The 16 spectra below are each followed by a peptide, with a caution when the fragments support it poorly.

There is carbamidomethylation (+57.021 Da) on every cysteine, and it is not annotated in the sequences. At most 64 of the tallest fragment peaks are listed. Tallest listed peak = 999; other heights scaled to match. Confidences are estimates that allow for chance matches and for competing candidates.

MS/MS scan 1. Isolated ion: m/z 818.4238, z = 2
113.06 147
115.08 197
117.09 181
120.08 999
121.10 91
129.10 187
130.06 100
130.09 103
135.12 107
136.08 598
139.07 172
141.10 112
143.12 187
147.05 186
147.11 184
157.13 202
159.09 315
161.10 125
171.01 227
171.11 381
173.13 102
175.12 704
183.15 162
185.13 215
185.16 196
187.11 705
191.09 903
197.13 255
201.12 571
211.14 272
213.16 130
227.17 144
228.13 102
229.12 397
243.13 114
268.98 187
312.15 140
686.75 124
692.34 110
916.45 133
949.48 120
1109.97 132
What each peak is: no assignments
Proposed peptide: unidentified

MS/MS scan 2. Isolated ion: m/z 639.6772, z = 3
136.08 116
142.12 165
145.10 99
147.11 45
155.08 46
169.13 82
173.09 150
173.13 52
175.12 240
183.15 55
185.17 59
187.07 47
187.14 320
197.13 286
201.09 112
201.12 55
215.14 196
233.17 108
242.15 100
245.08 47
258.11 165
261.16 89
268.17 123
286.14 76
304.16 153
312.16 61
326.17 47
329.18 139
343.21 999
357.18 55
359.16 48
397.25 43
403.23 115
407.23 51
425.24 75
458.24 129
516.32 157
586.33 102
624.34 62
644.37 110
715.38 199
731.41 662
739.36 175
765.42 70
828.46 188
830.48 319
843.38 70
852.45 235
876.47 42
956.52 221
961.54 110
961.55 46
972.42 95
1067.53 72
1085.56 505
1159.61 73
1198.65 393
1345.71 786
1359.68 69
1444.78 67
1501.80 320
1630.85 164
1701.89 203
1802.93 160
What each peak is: 175.12 y1+, 343.21 y3+, 458.24 y4+, 586.33 y5+, 715.38 y6+, 828.46 y7+, 956.52 y8+, 1085.56 y9+, 1198.65 y10+, 1345.71 y11+, 1444.78 y12+, 1501.80 y13+, 1630.85 y14+, 1701.89 y15+, 1802.93 y16+, 215.14 b2+, 197.13 b2-H2O+, 268.17 b3-H2O+, 187.14 a2+, 145.10 internal TA-CO, 155.08 internal TA-H2O, 173.09 internal TA, 187.07 internal EG, 201.09 internal AE, 233.17 internal FL-CO, 242.15 internal QL, 258.11 internal EQ, 261.16 internal FL, 286.14 internal EGV, 304.16 internal GVF, 357.18 internal AEGV, 359.16 internal TAEG
Proposed peptide: ITAEGVFLEQLEKDPAR selected as M+1 [0.90]
Stretches of unproven order: P15-A16

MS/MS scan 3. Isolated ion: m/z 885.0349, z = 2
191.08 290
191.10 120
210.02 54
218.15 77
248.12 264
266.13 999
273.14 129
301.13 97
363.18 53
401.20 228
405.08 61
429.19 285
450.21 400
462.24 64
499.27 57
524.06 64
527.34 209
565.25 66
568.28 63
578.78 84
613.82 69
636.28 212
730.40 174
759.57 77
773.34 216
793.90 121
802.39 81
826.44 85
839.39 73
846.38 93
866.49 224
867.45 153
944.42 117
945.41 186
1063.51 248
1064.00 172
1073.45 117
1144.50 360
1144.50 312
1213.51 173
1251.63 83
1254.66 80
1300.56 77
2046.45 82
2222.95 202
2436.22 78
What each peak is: no assignments
Proposed peptide: no confident match

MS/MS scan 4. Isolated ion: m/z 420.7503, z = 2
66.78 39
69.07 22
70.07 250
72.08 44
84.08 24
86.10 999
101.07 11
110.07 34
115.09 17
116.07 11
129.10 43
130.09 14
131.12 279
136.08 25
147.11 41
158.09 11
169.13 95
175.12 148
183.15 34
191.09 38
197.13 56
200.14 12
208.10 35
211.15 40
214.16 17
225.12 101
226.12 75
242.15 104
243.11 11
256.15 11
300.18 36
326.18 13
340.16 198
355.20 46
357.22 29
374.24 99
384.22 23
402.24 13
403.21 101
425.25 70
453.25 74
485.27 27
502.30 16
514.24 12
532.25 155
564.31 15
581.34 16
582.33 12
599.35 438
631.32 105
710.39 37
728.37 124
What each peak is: 147.11 y1+, 374.24 y3+, 502.30 y4+, 599.35 y5+, 300.18 y5++, 242.15 b2+, 129.10 y1-H2O+, 130.09 y1-NH3+, 357.22 y3-NH3+, 485.27 y4-NH3+, 582.33 y5-NH3+, 710.39 y6-NH3+, 225.12 b2-NH3+, 214.16 a2+, 226.12 internal QP, 243.11 internal QN, 340.16 internal PQN, 453.25 internal PQNI, 70.07 imm. P, 84.08 imm. K-NH3, 86.10 imm. L/I, 101.07 imm. Q
Proposed peptide: IQPQNIK [0.70]; else none of these [0.30]

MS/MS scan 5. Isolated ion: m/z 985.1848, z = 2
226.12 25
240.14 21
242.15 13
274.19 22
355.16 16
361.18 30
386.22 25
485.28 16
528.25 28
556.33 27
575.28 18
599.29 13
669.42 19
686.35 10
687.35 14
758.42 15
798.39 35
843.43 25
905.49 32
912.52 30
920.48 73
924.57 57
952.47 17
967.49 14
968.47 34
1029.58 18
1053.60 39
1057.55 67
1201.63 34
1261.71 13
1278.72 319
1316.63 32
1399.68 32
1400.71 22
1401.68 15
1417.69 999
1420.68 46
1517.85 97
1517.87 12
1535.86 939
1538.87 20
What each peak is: no assignments
Proposed peptide: none found

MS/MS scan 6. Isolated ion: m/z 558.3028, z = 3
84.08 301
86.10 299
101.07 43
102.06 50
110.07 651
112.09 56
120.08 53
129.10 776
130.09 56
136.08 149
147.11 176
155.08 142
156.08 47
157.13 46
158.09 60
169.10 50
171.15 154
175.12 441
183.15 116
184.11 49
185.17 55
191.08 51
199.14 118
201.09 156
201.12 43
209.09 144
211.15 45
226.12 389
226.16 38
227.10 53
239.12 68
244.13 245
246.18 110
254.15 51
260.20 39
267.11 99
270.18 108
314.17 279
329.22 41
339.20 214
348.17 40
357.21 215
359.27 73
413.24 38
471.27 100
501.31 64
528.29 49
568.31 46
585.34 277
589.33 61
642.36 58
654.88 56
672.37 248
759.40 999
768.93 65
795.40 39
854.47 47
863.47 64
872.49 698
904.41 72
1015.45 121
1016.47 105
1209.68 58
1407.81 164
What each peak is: no assignments
Proposed peptide: none found

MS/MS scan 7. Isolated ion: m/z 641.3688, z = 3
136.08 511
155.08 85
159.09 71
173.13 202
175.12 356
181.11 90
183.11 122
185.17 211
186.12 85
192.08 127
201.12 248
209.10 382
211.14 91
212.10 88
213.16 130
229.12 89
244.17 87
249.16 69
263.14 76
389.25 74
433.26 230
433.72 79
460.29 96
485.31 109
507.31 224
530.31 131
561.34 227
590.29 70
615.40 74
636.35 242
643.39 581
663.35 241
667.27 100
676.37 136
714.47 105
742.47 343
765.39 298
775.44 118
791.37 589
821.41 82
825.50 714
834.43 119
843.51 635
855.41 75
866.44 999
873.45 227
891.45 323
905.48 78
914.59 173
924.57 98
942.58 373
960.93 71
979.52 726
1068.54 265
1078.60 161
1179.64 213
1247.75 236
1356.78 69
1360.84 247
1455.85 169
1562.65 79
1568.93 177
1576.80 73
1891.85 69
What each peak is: no assignments
Proposed peptide: unknown

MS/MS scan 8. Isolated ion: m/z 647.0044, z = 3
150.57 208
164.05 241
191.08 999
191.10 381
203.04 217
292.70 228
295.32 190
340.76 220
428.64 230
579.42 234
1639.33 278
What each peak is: no assignments
Proposed peptide: no reliable match

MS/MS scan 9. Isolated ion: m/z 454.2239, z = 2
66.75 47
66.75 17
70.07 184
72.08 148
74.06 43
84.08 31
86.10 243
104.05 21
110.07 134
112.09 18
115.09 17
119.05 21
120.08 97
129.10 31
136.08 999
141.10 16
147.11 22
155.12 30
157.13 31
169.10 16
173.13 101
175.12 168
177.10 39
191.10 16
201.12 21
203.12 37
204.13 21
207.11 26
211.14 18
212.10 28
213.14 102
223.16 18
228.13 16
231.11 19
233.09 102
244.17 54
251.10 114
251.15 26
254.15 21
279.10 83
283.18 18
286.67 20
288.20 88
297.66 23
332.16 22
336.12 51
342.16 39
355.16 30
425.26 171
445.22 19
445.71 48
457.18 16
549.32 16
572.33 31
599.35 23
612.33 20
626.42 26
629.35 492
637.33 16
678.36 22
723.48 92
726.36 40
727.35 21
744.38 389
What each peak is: no assignments
Proposed peptide: unknown

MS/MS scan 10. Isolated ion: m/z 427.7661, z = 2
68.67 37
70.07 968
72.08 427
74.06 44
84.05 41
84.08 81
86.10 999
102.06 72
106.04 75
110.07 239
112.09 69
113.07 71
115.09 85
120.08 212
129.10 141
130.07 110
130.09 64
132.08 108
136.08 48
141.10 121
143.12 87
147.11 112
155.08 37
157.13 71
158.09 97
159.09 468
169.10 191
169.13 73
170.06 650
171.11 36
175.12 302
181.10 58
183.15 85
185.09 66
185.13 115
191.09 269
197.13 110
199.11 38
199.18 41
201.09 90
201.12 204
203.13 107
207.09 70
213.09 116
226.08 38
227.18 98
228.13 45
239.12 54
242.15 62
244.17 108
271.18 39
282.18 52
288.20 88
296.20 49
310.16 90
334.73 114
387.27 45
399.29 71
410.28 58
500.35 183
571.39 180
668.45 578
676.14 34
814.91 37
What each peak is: 175.12 y1+, 288.20 y2+, 387.27 y3+, 500.35 y4+, 571.39 y5+, 668.45 y6+, 334.73 y6++, 158.09 y1-NH3+, 271.18 y2-NH3+, 141.10 internal PA-CO, 157.13 internal AI-CO, 169.10 internal PA, 185.13 internal AI, 282.18 internal PAI, 70.07 imm. P, 72.08 imm. V, 86.10 imm. L/I, 112.09 imm. R-NH3, 159.09 imm. W
Proposed peptide: WPAIVLR [0.95]
Stretches of unproven order: none

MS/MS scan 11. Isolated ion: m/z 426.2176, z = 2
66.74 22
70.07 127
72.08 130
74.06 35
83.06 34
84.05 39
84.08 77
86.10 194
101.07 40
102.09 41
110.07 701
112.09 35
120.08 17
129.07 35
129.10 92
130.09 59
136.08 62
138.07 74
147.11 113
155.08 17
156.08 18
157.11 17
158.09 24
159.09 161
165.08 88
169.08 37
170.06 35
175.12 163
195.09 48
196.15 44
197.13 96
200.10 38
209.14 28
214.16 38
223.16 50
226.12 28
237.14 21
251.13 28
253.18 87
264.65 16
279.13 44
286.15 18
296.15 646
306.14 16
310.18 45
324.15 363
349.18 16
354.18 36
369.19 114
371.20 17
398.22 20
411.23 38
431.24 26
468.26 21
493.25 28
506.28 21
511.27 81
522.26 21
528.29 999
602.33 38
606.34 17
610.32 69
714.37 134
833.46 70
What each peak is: 175.12 y1+, 431.24 y4+, 528.29 y5+, 264.65 y5++, 714.37 y6+, 324.15 b2+, 157.11 y1-H2O+, 158.09 y1-NH3+, 286.15 y2-NH3+, 511.27 y5-NH3+, 349.18 y6-NH3++, 306.14 b2-H2O+, 296.15 a2+, 129.07 internal GA, 155.08 internal PG, 200.10 internal AQ, 226.12 internal PGA, 354.18 internal PGAQ, 70.07 imm. P, 84.05 imm. Q-NH3, 101.07 imm. Q, 110.07 imm. H, 112.09 imm. R-NH3, 159.09 imm. W
Proposed peptide: HWPGAQR [0.70]; else none of these [0.30]

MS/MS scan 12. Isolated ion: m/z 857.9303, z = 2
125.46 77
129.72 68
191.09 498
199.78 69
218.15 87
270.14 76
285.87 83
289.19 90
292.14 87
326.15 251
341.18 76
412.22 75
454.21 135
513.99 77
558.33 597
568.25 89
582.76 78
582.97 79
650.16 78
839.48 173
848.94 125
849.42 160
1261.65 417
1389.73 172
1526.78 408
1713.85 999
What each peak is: 1389.73 y12+, 1526.78 y13+, 326.15 b3+, 848.94 p-H2O++, 849.42 p-NH3++
Proposed peptide: STHDLARELGPAYER [0.50]; else none of these [0.50]

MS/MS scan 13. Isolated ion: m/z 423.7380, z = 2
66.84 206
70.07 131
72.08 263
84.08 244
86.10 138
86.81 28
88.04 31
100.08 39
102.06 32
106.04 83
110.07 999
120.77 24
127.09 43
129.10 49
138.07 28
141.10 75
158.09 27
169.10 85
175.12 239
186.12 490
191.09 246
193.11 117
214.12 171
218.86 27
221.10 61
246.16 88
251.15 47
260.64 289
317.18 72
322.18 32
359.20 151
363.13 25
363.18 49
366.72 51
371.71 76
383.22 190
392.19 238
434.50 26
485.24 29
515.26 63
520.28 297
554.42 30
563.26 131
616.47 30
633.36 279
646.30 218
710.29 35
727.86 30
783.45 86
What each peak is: 175.12 y1+, 246.16 y2+, 383.22 y3+, 520.28 y4+, 260.64 y4++, 633.36 y5+, 317.18 y5++, 366.72 y6++, 214.12 b2+, 158.09 y1-NH3+, 186.12 a2+, 251.15 internal LH, 72.08 imm. V, 86.10 imm. L/I, 110.07 imm. H
Proposed peptide: NVLHHAR [0.95]
Stretches of unproven order: none

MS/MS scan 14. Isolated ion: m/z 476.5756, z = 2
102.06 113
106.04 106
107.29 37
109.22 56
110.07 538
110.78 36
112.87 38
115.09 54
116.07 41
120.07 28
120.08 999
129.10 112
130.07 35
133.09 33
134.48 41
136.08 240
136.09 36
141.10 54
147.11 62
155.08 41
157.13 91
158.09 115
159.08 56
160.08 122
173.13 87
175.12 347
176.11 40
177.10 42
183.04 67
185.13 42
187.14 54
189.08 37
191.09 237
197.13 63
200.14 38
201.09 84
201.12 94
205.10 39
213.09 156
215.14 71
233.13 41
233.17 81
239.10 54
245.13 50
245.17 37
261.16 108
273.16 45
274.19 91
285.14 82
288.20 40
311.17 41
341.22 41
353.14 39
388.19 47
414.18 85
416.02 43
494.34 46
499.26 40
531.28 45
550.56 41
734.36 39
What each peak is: no assignments
Proposed peptide: none found

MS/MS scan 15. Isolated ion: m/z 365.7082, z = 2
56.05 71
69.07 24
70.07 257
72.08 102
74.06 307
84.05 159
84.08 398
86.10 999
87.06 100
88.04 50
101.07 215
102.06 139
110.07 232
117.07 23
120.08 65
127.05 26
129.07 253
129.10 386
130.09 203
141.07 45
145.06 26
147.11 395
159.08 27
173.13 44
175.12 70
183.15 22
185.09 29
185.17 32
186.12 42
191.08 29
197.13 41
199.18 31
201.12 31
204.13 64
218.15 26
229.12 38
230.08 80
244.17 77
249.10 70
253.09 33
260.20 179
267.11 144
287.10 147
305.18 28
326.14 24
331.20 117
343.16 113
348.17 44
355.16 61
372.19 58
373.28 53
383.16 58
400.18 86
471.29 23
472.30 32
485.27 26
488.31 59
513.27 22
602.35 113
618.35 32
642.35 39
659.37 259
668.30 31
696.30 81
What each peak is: 147.11 y1+, 260.20 y2+, 373.28 y3+, 488.31 y4+, 602.35 y5+, 659.37 y6+, 129.07 b2+, 129.10 y1-H2O+, 130.09 y1-NH3+, 642.35 y6-NH3+, 101.07 a2+, 287.10 internal GND, 343.16 internal NDL, 400.18 internal GNDL, 84.08 imm. K-NH3, 86.10 imm. L/I, 87.06 imm. N, 88.04 imm. D
Proposed peptide: AGNDLLK [0.95]
Stretches of unproven order: none

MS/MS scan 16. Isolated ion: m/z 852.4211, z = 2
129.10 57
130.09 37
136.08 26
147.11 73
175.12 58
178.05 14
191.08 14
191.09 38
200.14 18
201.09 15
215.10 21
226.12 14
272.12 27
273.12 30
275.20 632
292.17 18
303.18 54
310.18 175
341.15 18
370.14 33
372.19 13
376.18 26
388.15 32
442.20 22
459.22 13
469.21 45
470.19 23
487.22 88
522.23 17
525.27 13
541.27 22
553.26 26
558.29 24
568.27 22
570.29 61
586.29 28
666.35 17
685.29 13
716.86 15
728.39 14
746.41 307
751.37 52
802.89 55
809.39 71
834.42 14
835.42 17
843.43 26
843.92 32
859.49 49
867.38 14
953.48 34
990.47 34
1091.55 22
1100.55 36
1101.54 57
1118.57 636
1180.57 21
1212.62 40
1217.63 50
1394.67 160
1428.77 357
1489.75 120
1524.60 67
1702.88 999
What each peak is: no assignments
Proposed peptide: unassigned

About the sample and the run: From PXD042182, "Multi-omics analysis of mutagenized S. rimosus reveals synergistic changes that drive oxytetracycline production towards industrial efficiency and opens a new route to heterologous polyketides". Sample: Streptomyces rimosus subsp. rimosus. Multi-omics comparison of wild-type Streptomyces rimosus with a classical-mutagenesis oxytetracycline hyperproducer, and a derivative in which the oxytetracycline cluster was deleted, grown in mannitol minimal medium. Label-free proteomes were taken during the oxytetracycline production phase (24 h) in biological triplicates. The runs here are MaxQuant peak-list partitions that each contain spectra from all samples. Protein cleavage by trypsin. The instrument used was Q Exactive HF. The software merged each recognised isotope cluster into one peak at charge 1.